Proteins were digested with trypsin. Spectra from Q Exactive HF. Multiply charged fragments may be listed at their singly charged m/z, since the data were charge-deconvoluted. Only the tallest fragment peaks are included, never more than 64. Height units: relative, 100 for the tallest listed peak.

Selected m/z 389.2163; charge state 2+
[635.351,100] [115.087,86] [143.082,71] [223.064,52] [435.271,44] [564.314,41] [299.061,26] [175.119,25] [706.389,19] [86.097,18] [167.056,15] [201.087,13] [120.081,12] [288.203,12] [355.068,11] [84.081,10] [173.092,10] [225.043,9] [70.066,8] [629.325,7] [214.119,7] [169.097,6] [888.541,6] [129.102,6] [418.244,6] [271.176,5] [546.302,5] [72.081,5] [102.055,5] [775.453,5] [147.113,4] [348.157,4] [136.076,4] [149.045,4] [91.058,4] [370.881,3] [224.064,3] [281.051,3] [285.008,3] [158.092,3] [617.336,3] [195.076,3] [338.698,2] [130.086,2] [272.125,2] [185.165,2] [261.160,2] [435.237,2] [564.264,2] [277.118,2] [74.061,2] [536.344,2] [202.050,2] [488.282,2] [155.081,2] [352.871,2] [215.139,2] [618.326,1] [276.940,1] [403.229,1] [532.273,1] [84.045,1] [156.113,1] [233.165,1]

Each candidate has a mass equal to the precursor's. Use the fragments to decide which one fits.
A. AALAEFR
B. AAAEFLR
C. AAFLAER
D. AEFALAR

B, peptide AAAEFLR.

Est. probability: 0.99
Peak labels: 175.119 (y1) | 288.203 (y2) | 435.271 (y3) | 564.314 (y4) | 635.351 (y5) | 706.389 (y6) | 143.082 (b2) | 214.119 (b3) | 158.092 (y1-17) | 271.176 (y2-17) | 418.244 (y3-17) | 546.302 (y4-18) | 617.336 (y5-18) | 618.326 (y5-17) | 115.087 (a2) | 173.092 (int. AE-28) | 201.087 (int. AE) | 233.165 (int. FL-28) | 261.160 (int. FL) | 272.125 (int. AAE) | 277.118 (int. EF) | 348.157 (int. AEF) | 84.045 (imm(E-18)) | 86.097 (imm(L/I)) | 102.055 (imm(E)) | 120.081 (imm(F))